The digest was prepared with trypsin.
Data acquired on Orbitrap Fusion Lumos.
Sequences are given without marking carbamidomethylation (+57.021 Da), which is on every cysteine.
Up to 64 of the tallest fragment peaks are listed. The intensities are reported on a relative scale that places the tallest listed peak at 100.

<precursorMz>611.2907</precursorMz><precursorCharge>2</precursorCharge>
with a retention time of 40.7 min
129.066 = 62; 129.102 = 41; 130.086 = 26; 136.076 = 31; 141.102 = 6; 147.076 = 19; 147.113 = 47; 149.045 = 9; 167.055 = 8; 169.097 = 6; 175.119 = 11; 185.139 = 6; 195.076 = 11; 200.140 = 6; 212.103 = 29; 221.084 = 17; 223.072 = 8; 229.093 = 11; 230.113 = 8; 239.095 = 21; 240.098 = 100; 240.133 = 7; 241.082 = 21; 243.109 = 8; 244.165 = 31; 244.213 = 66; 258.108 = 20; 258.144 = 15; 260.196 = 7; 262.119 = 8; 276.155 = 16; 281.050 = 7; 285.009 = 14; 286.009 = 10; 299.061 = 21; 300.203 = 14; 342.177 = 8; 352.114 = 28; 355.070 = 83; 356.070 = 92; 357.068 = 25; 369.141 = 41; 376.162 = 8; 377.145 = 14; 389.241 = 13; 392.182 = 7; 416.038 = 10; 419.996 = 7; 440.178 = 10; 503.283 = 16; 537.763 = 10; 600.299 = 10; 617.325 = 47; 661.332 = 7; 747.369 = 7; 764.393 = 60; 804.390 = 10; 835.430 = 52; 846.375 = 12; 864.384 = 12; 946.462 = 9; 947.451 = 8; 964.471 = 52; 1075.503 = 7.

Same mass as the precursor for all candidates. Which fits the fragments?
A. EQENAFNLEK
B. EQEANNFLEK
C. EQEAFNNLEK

EQEAFNNLEK, choice C.

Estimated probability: 0.99
Annotated peaks: [(240.098, "b2-H2O"), (764.393, "y6"), (964.471, "y8"), (835.430, "y7"), (147.113, "y1"), (617.325, "y5"), (369.141, "b3-H2O"), (129.102, "y1-H2O"), (130.086, "y1-NH3"), (241.082, "b2-NH3"), (258.108, "b2"), (503.283, "y4"), (276.155, "y2"), (258.144, "y2-H2O"), (389.241, "y3"), (229.093, "NN internal"), (440.178, "b4-H2O"), (600.299, "y5-NH3"), (537.763, "y9-H2O 2+"), (946.462, "y8-H2O"), (376.162, "FNN internal"), (262.119, "FN internal"), (342.177, "NNL internal"), (947.451, "y8-NH3"), (230.113, "a2"), (747.369, "y6-NH3"), (1075.503, "y9-NH3")]